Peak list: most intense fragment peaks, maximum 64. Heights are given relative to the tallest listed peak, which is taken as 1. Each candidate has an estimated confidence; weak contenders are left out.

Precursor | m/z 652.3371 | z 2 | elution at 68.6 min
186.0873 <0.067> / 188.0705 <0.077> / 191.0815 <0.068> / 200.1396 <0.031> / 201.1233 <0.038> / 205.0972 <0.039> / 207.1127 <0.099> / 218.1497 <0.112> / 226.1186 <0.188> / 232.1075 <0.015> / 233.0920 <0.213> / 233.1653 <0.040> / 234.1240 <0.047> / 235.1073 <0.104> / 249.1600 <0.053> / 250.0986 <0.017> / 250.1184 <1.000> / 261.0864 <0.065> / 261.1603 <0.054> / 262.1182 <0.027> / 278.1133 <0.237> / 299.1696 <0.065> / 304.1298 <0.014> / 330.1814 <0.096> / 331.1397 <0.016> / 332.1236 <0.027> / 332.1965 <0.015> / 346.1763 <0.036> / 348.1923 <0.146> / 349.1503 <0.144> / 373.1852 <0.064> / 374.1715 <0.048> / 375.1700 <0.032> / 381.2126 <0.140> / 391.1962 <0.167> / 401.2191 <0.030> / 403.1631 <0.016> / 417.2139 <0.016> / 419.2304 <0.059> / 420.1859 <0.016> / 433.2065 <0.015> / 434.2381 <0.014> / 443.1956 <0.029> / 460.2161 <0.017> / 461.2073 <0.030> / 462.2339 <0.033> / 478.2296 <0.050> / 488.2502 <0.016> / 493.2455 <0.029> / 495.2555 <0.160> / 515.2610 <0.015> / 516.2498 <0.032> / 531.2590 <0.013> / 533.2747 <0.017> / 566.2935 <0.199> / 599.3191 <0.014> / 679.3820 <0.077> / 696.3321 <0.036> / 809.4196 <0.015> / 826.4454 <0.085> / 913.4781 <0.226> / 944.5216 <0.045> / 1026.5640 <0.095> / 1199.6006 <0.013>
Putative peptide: NYLSFLANYAK (prob. 99%)
Modifications: none; Elemental formula: C62H90N14O17; Theoretical neutral mass: 1302.6608 Da; Precursor mass error: -0.9 ppm; Backbone bonds with an ion: 8 of 10; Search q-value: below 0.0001; Taxon: Leishmania mexicana; Order not shown by the fragments: N1-Y2, A10-K11
Identified fragments:
186.0873 → AN internal
200.1396 → y2-H2O
201.1233 → y2-NH3
207.1127 → SF-CO internal
218.1497 → y2
233.1653 → FL-CO internal
235.1073 → SF internal
250.1184 → a2
261.0864 → b2-NH3
261.1603 → FL internal
278.1133 → b2
299.1696 → LAN internal
330.1814 → LSF-H2O internal
332.1965 → FLA internal
348.1923 → LSF internal
349.1503 → ANY internal
373.1852 → b3-H2O
374.1715 → b3-NH3
381.2126 → y3
391.1962 → b3
419.2304 → SFLA internal
420.1859 → ANYA internal
460.2161 → b4-H2O
461.2073 → b4-NH3
462.2339 → LANY internal
478.2296 → b4
495.2555 → y4
566.2935 → y5
679.3820 → y6
809.4196 → b7
826.4454 → y7
913.4781 → y8
1026.5640 → y9

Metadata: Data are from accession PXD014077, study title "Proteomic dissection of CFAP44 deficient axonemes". The sample was obtained from Leishmania mexicana MHOM/GT/2001/U1103. Conditions of this sample: strain: MHOM/GT/2001/U1103 Cas9 T7; material: flagellar skeletons (axonemes) of promastigotes; genotype: parental (Cas9 T7); extract: detergent- and salt-insoluble flagellar skeleton fraction. For digestion, trypsin was used. The fragmentation method was HCD, and the measurements were made on Q Exactive.